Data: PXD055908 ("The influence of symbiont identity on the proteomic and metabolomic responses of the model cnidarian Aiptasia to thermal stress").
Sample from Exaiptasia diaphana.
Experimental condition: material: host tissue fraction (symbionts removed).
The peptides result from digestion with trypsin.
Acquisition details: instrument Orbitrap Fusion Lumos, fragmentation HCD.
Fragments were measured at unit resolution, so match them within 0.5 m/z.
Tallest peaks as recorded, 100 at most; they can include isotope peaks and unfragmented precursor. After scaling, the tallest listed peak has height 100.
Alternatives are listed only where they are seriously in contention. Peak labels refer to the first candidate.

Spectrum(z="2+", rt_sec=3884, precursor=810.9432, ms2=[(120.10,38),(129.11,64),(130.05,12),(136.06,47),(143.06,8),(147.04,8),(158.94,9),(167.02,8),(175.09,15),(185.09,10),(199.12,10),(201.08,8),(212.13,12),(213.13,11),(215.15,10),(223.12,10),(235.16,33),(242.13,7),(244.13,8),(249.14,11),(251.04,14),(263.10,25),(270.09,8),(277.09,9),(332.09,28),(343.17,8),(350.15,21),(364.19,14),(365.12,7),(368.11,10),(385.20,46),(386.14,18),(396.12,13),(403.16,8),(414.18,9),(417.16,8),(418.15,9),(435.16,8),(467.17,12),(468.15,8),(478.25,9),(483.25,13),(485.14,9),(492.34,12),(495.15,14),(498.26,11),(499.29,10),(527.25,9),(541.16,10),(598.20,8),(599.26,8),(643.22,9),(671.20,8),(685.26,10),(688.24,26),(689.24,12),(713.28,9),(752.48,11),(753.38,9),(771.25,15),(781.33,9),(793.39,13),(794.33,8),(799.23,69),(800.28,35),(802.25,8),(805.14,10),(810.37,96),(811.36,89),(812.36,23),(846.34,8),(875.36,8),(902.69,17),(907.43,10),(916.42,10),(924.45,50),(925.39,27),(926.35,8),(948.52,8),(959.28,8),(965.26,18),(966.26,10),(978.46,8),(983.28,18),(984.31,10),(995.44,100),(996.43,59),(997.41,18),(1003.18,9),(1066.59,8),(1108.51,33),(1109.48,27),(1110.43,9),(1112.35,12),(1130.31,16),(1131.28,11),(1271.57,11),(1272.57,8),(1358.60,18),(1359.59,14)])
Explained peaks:
mz,ion
136.06,Y immonium
175.09,y1
235.16,a2
263.10,b2
270.09,y2-H2O
332.09,b3-H2O
350.15,b3
368.11,y3-NH3
385.20,y3
485.14,a4
495.15,b4-H2O
498.26,y4
598.20,a5
599.26,y5
713.28,y6
793.39,y7-NH3 or b7-H2O
907.43,y8-NH3
924.45,y8
925.39,y8 isotope
978.46,y9-NH3
995.44,y9
996.43,y9 isotope
1108.51,y10
1109.48,y10 isotope
1271.57,y11
1272.57,y11 isotope
1358.60,y12
1359.59,y12 isotope
Likeliest peptide: VYSYIANPNTIPLR
Estimated confidence: 99%
PTMs: none
Formula: C75H117N19O21
Calculated monoisotopic mass: 1619.8671 Da
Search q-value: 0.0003
From protein: Neural cell adhesion molecule 1-like (A0A913XXA0)
Taxon: Exaiptasia diaphana
Measured neutral mass: 1619.872 Da